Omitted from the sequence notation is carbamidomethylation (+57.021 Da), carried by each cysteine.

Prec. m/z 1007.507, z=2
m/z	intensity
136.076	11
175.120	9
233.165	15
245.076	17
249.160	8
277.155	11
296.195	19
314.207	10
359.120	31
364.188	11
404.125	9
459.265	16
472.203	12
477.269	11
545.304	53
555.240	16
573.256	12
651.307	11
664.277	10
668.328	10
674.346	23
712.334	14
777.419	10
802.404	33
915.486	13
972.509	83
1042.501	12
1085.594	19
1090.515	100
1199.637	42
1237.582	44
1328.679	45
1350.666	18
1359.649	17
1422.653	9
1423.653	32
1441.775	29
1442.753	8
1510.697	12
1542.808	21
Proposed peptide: DENLTLENLGIQEPSSVR
Conf.: 99%
Matched intensity: 54%
Backbone bonds with an ion: 13 of 17
Order not shown by the fragments: D1-E2, P14-V17
Fragment annotation:
136.076	11	?
175.120	9	y1
233.165	15	?
245.076	17	b2
249.160	8	?
277.155	11	?
296.195	19	?
314.207	10	?
359.120	31	b3
364.188	11	?
404.125	9	?
459.265	16	?
472.203	12	b4
477.269	11	?
545.304	53	y5
555.240	16	b5-H2O
573.256	12	b5
651.307	11	?
664.277	10	?
668.328	10	b6-H2O
674.346	23	y6
712.334	14	?
777.419	10	?
802.404	33	y7
915.486	13	y8
972.509	83	y9
1042.501	12	b9
1085.594	19	y10
1090.515	100	?
1199.637	42	y11
1237.582	44	?
1328.679	45	y12
1350.666	18	?
1359.649	17	?
1422.653	9	?
1423.653	32	?
1441.775	29	y13
1442.753	8	?
1510.697	12	?
1542.808	21	y14

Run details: The protease here was trypsin. MS/MS fragmentation: HCD.